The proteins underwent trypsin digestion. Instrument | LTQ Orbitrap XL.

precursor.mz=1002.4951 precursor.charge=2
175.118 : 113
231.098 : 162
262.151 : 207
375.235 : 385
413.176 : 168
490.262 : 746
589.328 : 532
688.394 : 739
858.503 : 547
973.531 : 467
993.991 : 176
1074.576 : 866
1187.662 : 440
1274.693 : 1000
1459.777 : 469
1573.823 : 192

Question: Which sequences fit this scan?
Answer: GGGTGTNGQSLTDGIVVDLSR (confidence 0.90)

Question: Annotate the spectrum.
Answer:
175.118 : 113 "y1"
231.098 : 162 "n/a"
262.151 : 207 "y2"
375.235 : 385 "y3"
413.176 : 168 "b6-H2O"
490.262 : 746 "y4"
589.328 : 532 "y5"
688.394 : 739 "y6"
858.503 : 547 "y8"
973.531 : 467 "y9"
993.991 : 176 "parent-NH3 2+"
1074.576 : 866 "y10"
1187.662 : 440 "y11"
1274.693 : 1000 "y12"
1459.777 : 469 "y14"
1573.823 : 192 "y15"